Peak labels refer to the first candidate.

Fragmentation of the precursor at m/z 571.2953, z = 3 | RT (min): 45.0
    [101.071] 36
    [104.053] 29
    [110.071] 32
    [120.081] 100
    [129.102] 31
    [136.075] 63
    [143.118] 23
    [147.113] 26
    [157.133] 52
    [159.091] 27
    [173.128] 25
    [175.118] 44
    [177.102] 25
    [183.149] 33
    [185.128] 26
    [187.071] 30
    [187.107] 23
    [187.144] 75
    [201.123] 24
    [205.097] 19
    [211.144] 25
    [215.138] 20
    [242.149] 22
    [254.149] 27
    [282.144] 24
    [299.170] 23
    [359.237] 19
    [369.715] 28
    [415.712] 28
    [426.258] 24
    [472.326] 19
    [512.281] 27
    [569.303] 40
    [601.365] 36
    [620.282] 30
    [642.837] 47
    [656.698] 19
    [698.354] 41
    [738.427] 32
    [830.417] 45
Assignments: 175.12 = y1 | 359.24 = y3 | 472.33 = y4 | 601.37 = y5 | 738.43 = y6 | 369.72 = y6++ | 426.26 = y7++ | 512.28 = y9++ | 569.30 = y10++ | 642.84 = y11++ | 187.07 = b2 | 698.35 = y12-NH3++ | 282.14 = b3-H2O | 157.13 = IA-CO internal | 185.13 = IA internal | 242.15 = LQ internal | 299.17 = GLQ internal | 101.07 = immonium Q | 110.07 = immonium H | 120.08 = immonium F
Leading candidate: EGLQFNGDLHEIALR
Conf.: very high, 99%
Mods: none | Formula: C75H118N22O24 | Monoisotopic mass: 1710.8689 Da | Mass error: -2.8 ppm | Explained intensity: 53% | Backbone bonds with an ion: 10 of 14

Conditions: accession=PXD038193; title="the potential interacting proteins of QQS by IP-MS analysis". The sample originates from Arabidopsis thaliana. The sample: material: anthers; time: flower stage 12-15; genotype: QQS overexpression (35S:QQS-Flag); extract: anti-FLAG immunoprecipitation. Enzymatic digestion was performed using trypsin. Fragmentation by HCD; spectra measured on LTQ.